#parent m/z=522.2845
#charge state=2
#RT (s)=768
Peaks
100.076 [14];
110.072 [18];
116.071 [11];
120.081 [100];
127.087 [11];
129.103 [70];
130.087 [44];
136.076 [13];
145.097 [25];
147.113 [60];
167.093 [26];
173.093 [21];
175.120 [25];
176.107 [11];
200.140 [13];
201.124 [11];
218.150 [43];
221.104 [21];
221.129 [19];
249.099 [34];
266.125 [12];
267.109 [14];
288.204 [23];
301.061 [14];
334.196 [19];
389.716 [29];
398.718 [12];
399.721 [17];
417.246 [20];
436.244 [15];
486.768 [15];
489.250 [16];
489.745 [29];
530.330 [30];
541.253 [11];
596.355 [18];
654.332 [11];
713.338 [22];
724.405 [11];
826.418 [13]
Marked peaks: 147.113 is y_1, 218.150 is y_2, 596.355 is y_5, 724.405 is y_6, 436.244 is y_7 2+, 486.768 is y_8 2+, 173.093 is b_2, 713.338 is b_6, 826.418 is b_7, 129.103 is y_1-H2O, 130.087 is y_1-NH3, 200.140 is y_2-H2O, 201.124 is y_2-NH3, 145.097 is a_2, 266.125 is int H(cam)A, 541.253 is int FQH(cam)A, 110.072 is H immonium, 120.081 is F immonium
Likeliest peptide: ATFQH(cam)AIAK 75% or none of these 25%
Observed mass: 1042.554 Da

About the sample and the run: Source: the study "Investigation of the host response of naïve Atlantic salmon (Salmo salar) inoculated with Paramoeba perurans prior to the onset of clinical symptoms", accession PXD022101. Sample: Salmo salar. Serum diluted in Tris/SDS buffer, reduced with DTT, FASP clean-up, iodoacetamide alkylation, trypsin digestion, C18 StageTip desalting; 60 min C18 nanoLC gradient, Q Exactive data-dependent top-12 HCD, label-free. Sample details: material: blood serum. The enzyme used for digestion was trypsin. Instrument: Q Exactive (fragmentation by HCD).